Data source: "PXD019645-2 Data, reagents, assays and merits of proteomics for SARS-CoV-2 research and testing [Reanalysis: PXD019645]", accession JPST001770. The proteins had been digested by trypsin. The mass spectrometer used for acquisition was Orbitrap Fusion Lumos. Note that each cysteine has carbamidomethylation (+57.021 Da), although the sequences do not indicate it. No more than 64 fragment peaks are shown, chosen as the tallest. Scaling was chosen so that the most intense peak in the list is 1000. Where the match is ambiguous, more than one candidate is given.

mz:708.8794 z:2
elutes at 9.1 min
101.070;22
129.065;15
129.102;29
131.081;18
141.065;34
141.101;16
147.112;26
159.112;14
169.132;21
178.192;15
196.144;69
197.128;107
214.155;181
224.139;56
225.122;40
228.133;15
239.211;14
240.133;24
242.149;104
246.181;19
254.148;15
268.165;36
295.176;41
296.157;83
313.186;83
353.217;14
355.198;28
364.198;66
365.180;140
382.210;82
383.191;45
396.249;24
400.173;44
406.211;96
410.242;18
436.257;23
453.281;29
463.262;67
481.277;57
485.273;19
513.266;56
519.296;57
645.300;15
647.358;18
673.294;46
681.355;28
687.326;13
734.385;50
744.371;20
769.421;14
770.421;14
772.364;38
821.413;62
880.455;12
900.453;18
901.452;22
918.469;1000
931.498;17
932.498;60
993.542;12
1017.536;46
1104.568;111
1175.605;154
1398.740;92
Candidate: QLASVPSSQLCVK (0.99)
Theoretical neutral mass: 1415.7443 Da
Precursor error: -0.0 ppm
Explained intensity: 72%
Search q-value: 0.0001
Peaks accounted for:
918.469: y8
214.155: a2
1175.605: y11
1104.568: y10
197.128: internal-VP
242.149: b2
406.211: y3
313.186: b3
296.157: b3-NH3
382.210: b4-H2O
821.413: y7
519.296: y4
481.277: b5-H2O
224.139: b2-H2O
513.266: internal-PSSQL
734.385: y6
673.294: internal-PSSQLC
1017.536: y9
383.191: b4-NH3
295.176: b3-H2O
225.122: b2-NH3
129.102: y1-H2O
355.198: internal-ASVP
147.112: y1
101.070: a1
169.132: internal-VP-CO
246.181: y2
647.358: y5
900.453: y8-H2O
993.542: b10-H2O
880.455: b9-H2O